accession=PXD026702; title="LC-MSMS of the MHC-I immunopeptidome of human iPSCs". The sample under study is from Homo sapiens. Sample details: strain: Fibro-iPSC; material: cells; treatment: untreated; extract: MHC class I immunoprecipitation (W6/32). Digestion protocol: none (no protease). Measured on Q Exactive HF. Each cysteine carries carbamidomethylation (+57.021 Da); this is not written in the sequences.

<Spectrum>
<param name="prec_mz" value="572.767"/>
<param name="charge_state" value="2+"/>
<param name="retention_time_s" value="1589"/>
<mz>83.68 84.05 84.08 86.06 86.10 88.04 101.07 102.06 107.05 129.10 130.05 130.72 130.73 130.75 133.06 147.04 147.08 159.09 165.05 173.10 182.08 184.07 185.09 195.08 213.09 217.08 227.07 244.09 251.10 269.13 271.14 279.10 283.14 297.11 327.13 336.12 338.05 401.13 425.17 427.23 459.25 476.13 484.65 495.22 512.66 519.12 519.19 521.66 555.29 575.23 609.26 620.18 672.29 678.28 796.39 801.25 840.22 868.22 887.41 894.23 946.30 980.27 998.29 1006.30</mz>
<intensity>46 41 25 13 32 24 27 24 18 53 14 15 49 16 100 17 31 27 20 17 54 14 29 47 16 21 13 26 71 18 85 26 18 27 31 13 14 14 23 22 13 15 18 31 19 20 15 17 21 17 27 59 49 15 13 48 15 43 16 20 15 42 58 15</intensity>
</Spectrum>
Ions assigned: 84.05 [immonium E-H2O], 84.08 [immonium K-NH3], 102.06 [immonium E], 133.06 [y1], 159.09 [immonium W], 244.09 [y2-H2O], 575.23 [y5], 672.29 [y6], 796.39 [b7], 887.41 [y8]
Sequence: WAKSPPESEN (90%)
Theoretical neutral mass: 1143.5197 Da
Matched intensity: 19%
Protein match: Squalene monooxygenase (SQLE, Q14534)
Protein positions: 80-89
Organism: Homo sapiens
Measured neutral mass: 1143.519 Da
Order not fixed by the main ion series: W1-A2, K3-S4, P6-E7, S8-E9